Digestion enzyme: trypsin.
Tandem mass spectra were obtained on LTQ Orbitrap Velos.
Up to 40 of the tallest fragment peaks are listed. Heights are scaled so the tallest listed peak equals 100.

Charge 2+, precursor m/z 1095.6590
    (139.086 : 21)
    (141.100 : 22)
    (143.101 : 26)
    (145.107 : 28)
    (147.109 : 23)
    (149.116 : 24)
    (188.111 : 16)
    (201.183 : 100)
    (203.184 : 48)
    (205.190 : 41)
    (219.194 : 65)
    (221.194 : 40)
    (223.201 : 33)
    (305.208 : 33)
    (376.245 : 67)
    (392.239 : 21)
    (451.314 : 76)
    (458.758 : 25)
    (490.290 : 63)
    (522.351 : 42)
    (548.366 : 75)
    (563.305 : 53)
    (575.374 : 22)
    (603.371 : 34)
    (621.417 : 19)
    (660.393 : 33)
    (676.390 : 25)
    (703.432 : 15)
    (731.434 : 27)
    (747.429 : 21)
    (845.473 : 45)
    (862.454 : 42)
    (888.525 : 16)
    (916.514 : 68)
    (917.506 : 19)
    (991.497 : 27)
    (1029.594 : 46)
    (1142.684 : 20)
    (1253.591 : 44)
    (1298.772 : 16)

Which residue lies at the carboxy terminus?
That is lysine (K).

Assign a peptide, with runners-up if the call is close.
- [iTRAQ8plex]-ANLGANAILGVSLAVAK[iTRAQ8plex], 0.90

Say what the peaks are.
y1 at 451.314; y2 at 522.351; y3 at 621.417; b1 at 376.245; b2 at 490.290; b3 at 603.371; b4 at 660.393; b5 at 731.434; b6 at 845.473; b7 at 916.514; b8 at 1029.594; b9 at 1142.684; b11 at 1298.772; a3 at 575.374; a5 at 703.432; whole tag at 305.208

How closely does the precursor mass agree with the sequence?
Against the calculated m/z of 1095.6751, the error is -14.7 ppm.

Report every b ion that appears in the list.
b1, b2, b3, b4, b5, b6, b7, b8, b9 and b11.

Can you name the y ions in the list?
y1, y2 and y3.